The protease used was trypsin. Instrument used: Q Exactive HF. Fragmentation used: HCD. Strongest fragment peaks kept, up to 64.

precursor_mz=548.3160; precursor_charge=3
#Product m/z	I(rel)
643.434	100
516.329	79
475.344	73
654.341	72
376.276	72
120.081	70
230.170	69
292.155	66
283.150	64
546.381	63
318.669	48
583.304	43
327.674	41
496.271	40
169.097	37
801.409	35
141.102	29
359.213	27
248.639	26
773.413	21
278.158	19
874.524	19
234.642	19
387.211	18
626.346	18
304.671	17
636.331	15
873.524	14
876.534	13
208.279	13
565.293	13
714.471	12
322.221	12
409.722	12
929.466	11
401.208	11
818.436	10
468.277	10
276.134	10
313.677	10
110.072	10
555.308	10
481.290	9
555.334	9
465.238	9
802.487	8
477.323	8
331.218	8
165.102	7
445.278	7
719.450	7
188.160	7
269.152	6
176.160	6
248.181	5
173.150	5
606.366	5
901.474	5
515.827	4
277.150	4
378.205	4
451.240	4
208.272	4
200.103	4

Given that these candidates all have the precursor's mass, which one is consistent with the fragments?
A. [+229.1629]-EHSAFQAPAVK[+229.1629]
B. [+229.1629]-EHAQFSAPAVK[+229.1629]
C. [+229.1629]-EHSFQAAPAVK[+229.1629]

A

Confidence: confident
Fragment ions: y4 643.43, y2 475.34, b4 654.34, y1 376.28, F immonium 120.08, intact tag 230.17, b3^2 292.16, b3-18^2 283.15, y3 546.38, b4-18^2 318.67, b3 583.30, b4^2 327.67, b2 496.27, int AP 169.10, b5 801.41, int AP-28 141.10, b1 359.21, b2^2 248.64, a5 773.41, a4 626.35, b4-18 636.33, b3-18 565.29, y5 714.47, y4^2 322.22, b6 929.47, b5^2 401.21, a2 468.28, int FQ 276.13, H immonium 110.07, a3 555.31, b6^2 465.24, a1 331.22, a6 901.47, int QA 200.10